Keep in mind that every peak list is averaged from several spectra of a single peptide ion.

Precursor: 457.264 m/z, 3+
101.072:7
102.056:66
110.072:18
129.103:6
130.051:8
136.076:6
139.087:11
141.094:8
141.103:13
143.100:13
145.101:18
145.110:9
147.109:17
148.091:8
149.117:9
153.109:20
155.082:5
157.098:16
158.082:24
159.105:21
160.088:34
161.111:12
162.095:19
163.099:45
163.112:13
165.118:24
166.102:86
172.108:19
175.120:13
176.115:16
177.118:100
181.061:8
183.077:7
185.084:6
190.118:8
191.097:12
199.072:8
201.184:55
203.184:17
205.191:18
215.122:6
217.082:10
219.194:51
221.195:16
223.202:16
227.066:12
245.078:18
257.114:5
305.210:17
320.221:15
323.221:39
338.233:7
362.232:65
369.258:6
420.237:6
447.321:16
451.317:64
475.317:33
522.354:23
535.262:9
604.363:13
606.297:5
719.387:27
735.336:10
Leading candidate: (itraq8)-GIEDEAK(itraq8) (high, 99%)
Molecular formula: C45[13C]14H100N14[15N]2O20 | Bond coverage: 6 of 6 | From protein: D-allose-binding periplasmic protein (alsB, P39265) | Order not shown by the fragments: none
Matched peaks:
101.072:7 n/a
102.056:66 immonium E
110.072:18 n/a
129.103:6 n/a
130.051:8 n/a
136.076:6 n/a
139.087:11 n/a
141.094:8 n/a
141.103:13 n/a
143.100:13 n/a
145.101:18 n/a
145.110:9 n/a
147.109:17 n/a
148.091:8 n/a
149.117:9 n/a
153.109:20 n/a
155.082:5 n/a
157.098:16 n/a
158.082:24 n/a
159.105:21 n/a
160.088:34 n/a
161.111:12 n/a
162.095:19 n/a
163.099:45 n/a
163.112:13 n/a
165.118:24 n/a
166.102:86 n/a
172.108:19 n/a
175.120:13 n/a
176.115:16 n/a
177.118:100 n/a
181.061:8 n/a
183.077:7 n/a
185.084:6 n/a
190.118:8 n/a
191.097:12 n/a
199.072:8 n/a
201.184:55 n/a
203.184:17 n/a
205.191:18 n/a
215.122:6 n/a
217.082:10 n/a
219.194:51 n/a
221.195:16 n/a
223.202:16 n/a
227.066:12 n/a
245.078:18 n/a
257.114:5 n/a
305.210:17 cleaved tag
320.221:15 n/a
323.221:39 n/a
338.233:7 n/a
362.232:65 b1
369.258:6 n/a
420.237:6 n/a
447.321:16 a2
451.317:64 y1
475.317:33 b2
522.354:23 y2
535.262:9 n/a
604.363:13 b3
606.297:5 n/a
719.387:27 b4
735.336:10 n/a

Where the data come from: Origin (species): Escherichia coli. Dissociation method: HCD.